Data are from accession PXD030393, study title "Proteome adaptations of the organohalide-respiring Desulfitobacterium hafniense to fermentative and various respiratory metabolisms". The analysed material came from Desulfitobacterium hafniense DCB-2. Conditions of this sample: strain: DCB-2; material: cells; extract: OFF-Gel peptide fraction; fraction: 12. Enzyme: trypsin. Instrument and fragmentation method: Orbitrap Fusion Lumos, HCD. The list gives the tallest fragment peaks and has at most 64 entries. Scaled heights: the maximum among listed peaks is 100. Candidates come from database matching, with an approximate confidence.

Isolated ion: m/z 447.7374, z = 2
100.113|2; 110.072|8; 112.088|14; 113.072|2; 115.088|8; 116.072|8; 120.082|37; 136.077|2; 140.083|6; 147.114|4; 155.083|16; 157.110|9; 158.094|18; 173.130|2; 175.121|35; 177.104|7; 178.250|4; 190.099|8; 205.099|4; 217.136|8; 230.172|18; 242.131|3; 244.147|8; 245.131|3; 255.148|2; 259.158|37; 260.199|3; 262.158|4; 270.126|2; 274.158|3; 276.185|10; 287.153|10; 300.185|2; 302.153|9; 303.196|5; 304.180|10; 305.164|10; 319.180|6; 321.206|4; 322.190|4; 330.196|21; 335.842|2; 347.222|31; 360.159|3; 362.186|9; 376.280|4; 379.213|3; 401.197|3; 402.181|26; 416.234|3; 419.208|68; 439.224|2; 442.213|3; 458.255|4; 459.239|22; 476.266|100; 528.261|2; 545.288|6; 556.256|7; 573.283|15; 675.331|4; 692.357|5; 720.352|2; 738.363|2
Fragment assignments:
- 175.121: y1 +R
- 322.190: y2 +F
- 379.213: y3 +G
- 476.266: y4 +P
- 738.363: y6 +FD
- 304.180: b2 +RF
- 419.208: b3 +D
- 573.283: b5 +PG
- 720.352: b6 +F
- 157.110: y1-H2O
- 158.094: y1-NH3
- 305.164: y2-NH3
- 362.186: y3-NH3
- 458.255: y4-H2O
- 459.239: y4-NH3
- 287.153: b2-NH3
- 401.197: b3-H2O
- 402.181: b3-NH3
- 556.256: b5-NH3
- 276.185: a2
- 545.288: a5
- 692.357: a6
- 439.224: parent-NH3²⁺
- 155.083: PG internal
- 177.104: GF-CO internal
- 205.099: GF internal
- 302.153: PGF internal
- 360.159: FDP internal
- 112.088: R-NH3 immonium
- 120.082: F immonium
Candidates:
  RFDPGFR	99%
Mods: none
Formula: C41H59N13O10
Mass error: +10.6 ppm
Cleavages seen: 6 of 6
From protein: 2-hydroxy-3-oxopropionate reductase (Dhaf_1173, B8G116)
Taxon: Desulfitobacterium hafniense
Measured neutral mass: 893.460 Da